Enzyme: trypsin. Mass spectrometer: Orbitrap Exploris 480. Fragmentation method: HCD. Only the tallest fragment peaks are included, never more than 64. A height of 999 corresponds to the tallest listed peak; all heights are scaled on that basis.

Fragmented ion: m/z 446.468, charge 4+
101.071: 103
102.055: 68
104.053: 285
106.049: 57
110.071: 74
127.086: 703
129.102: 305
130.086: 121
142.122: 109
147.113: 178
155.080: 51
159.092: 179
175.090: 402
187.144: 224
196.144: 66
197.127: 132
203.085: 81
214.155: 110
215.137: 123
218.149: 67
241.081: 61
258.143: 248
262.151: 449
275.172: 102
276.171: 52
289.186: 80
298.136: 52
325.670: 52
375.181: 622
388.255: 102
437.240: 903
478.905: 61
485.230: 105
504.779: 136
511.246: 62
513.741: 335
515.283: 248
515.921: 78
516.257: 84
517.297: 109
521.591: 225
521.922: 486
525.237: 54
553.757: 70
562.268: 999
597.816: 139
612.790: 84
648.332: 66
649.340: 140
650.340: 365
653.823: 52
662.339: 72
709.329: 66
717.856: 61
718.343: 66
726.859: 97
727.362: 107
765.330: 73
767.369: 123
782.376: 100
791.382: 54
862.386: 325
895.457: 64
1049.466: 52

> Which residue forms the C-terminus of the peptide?
Lysine, K.

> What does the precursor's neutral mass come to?
Neutral mass = 4 × (m/z − 1.00728) = 1781.843 Da.

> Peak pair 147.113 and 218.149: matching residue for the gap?
A difference of 71.036 is observed; it matches alanine (A), residue mass 71.037.

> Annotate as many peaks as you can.
147.113  y(1)
218.149  y(2)
289.186  y(3)
515.283  y(5)
258.143  y(5)(2+)
767.369  y(7)
895.457  y(8)
504.779  y(9)(2+)
597.816  y(10)(2+)
662.339  y(11)(2+)
726.859  y(12)(2+)
203.085  b(2)
129.102  y(1)-18
130.086  y(1)-17
375.181  y(7)-18(2+)
653.823  y(11)-17(2+)
717.856  y(12)-18(2+)
718.343  y(12)-17(2+)
782.376  y(13)-17(2+)
175.090  a(2)
101.071  immonium Q
102.055  immonium E
104.053  immonium M
110.071  immonium H
159.092  immonium W
727.362  y(12)(2+)+i

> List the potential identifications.
#1 AMQEEWLKDHPEAAK (0.99)

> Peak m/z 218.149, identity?
m/z 218.149 corresponds to y(2), i.e. the last 2 residues (AK), charge 1+.

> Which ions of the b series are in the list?
b2.

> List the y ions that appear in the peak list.
y1, y2, y3, y5, y7, y8, y9, y10, y11 and y12.

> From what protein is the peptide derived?
EF hand (AMLFYP55_00593, A0A6N2TU16), residues 136 to 150 (shared; other genes: 2).